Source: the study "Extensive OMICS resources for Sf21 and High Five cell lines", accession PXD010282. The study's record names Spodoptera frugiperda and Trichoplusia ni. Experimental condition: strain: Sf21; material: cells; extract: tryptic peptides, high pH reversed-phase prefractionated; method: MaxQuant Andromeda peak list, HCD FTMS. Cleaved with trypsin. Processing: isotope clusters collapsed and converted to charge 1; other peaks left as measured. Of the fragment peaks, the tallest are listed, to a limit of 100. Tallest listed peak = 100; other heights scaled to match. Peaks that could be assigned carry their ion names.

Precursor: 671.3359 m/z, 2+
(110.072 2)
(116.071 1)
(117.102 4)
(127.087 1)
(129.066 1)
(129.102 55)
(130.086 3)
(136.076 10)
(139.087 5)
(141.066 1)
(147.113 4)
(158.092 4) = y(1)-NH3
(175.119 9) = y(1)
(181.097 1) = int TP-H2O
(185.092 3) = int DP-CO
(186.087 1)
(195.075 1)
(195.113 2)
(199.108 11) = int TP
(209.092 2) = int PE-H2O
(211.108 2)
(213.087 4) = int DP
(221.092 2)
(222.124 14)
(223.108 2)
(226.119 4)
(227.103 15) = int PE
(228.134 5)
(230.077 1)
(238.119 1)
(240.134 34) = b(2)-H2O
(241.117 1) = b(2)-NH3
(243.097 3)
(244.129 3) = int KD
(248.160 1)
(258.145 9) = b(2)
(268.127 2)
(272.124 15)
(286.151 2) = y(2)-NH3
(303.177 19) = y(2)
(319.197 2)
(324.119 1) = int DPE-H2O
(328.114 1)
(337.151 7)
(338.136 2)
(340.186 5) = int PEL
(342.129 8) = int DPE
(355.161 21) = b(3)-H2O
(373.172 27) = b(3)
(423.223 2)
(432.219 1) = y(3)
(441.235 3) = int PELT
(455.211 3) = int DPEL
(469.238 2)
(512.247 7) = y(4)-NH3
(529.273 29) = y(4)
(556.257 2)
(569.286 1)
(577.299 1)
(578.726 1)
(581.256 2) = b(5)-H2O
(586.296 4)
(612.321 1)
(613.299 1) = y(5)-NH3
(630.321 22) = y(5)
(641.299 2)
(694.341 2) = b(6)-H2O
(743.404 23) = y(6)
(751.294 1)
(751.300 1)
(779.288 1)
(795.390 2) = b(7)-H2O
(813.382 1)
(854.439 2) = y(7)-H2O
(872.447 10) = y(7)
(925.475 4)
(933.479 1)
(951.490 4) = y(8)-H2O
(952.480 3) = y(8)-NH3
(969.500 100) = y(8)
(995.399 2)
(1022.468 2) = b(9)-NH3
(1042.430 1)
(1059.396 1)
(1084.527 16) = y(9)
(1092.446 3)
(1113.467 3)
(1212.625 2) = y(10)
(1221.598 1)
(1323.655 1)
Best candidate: EKDPELTPEQR
Reliability: very high
Elemental formula: C56H92N16O22 | Bond coverage: 10 of 10 | Neutral mass: 1340.657 Da | Order not shown by the fragments: none